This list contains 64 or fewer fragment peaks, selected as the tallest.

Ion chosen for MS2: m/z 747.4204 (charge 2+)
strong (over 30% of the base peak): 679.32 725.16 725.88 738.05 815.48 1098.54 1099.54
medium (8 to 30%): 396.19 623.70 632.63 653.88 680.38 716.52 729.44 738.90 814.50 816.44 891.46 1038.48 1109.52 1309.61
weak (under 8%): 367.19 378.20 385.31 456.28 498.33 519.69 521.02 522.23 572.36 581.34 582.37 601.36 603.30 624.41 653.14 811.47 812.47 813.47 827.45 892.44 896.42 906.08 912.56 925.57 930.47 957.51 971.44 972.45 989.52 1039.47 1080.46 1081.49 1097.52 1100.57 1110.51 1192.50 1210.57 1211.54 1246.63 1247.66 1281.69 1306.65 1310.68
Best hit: TQR(+10.01)PADVIFATVR(+10.01) (confidence 99%)
Modified residues: a heavy SILAC label on R3 and a heavy SILAC label on R13; Theoretical neutral mass: 1492.8265 Da; Intensity explained: 63%; Bond coverage: 10 of 12; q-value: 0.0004; Order not fixed by the main ion series: T1-Q2, P4-A5
Peaks accounted for: 815.48 is y7 | 679.32 is b6 | 1098.54 is y10 | 738.05 is p-H2O^2+ | 1099.54 is y10 isotope | 680.38 is b6 isotope | 816.44 is y7 isotope | 396.19 is b3 | 716.52 is y6 | 891.46 is b8 | 1309.61 is b12 | 632.63 is y11^2+ | 1109.52 is b10 | 1038.48 is b9 | 930.47 is y8 | 603.30 is y5 | 1246.63 is y11-H2O | 1310.68 is b12 isotope | 367.19 is y3-H2O | 892.44 is b8 isotope | 1210.57 is b11 | 1039.47 is b9 isotope | 456.28 is y4 | 1281.69 is a12 | 1110.51 is b10 isotope | 912.56 is y8-H2O | 1192.50 is b11-H2O | 378.20 is b3-H2O | 1211.54 is b11 isotope | 385.31 is y3

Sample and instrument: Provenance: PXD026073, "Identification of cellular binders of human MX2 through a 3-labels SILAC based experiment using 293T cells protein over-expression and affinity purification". The sample under study is from Homo sapiens. Recorded for this sample: strain: 293T; material: cell lysate; extract: streptavidin affinity purification. The peptides come from proteins digested with trypsin. The spectra were recorded on LTQ Orbitrap Velos. MS2 resolution: low (0.5 m/z tolerance).